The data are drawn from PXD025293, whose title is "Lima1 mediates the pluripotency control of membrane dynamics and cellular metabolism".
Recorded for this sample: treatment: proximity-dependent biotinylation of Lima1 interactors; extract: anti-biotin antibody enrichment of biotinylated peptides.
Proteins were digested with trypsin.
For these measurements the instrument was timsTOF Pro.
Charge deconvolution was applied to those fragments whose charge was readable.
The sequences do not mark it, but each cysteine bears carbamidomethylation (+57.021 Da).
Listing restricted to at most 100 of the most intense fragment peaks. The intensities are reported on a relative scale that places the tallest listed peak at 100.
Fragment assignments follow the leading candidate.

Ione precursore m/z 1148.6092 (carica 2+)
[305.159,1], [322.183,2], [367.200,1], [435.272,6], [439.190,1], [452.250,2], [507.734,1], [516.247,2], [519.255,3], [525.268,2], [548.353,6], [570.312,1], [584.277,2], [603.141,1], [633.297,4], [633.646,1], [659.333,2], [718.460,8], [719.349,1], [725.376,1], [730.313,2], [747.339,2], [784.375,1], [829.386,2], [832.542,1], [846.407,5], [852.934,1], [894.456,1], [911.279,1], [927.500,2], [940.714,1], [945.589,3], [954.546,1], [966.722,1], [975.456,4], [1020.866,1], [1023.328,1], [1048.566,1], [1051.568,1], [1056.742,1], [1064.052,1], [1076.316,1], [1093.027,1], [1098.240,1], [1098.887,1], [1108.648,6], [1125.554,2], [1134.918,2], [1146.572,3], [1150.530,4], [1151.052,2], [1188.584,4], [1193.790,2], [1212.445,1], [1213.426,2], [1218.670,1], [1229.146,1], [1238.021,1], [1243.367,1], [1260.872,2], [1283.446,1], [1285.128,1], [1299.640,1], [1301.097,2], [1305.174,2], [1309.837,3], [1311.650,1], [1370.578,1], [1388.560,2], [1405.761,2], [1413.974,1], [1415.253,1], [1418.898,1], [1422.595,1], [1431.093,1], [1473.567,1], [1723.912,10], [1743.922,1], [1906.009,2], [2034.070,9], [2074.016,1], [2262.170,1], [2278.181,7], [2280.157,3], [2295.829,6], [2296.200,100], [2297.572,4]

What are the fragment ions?
322.183 [y2], 435.272 [y3], 548.353 [y4], 718.460 [y6], 945.589 [y8], 1108.648 [y9], 1906.009 [y16], 2034.070 [y17], 519.255 [b4], 633.297 [b5], 747.339 [b6], 846.407 [b7], 975.456 [b8], 305.159 [y2-NH3], 730.313 [b6-NH3], 829.386 [b7-NH3], 719.349 [a6], 2296.200 [p]

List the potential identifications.
YVQQNNVENVYNLGLIIFR (99%)